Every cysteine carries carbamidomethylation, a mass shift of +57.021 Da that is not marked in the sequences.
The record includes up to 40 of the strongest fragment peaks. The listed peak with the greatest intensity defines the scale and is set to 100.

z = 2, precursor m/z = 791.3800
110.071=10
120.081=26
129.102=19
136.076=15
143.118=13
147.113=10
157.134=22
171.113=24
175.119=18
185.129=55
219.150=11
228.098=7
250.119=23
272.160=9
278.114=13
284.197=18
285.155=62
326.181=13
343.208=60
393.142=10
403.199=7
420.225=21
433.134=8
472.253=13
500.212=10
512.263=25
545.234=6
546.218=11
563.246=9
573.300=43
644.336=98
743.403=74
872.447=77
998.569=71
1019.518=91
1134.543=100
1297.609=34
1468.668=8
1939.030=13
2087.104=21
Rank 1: LGNYDFEVATEPAR - near certain
Mods: none | Chemical formula: C70H104N18O24 | Theoretical neutral mass: 1580.7471 Da | Share of listed intensity explained: 72% | Bonds covered: 12 of 13 | From protein: YtkA-like domain-containing protein (NVIE_014270, A0A060HR58) | Residues: 38-51 | Organism: Nitrososphaera viennensis | Precursor neutral mass: 1580.745 Da
Peak labels:
mz,ion
120.081,immonium F
136.076,immonium Y
143.118,a2
171.113,b2
175.119,y1
250.119,int(NY-CO)
272.160,int(VAT)
278.114,int(NY)
285.155,b3
326.181,y3-NH3
343.208,y3
393.142,int(NYD)
472.253,y4
545.234,b5-H2O
546.218,b5-NH3
563.246,b5
573.300,y5
644.336,y6
743.403,y7
872.447,y8
1019.518,y9
1134.543,y10
1297.609,y11
1468.668,y13

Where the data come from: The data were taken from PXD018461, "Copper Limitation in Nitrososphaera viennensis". The sample was prepared from Nitrososphaera viennensis EN76. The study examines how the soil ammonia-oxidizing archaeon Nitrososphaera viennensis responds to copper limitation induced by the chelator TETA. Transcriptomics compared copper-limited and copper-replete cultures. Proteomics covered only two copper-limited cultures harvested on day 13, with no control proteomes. Recorded for this sample: strain: EN76; material: cells; treatment: copper limitation (TETA chelator); time: 13 days; extract: TRIzol protein extract. Protease used: trypsin. The measurements were made on Q Exactive Plus. The software merged each recognised isotope cluster into one peak at charge 1.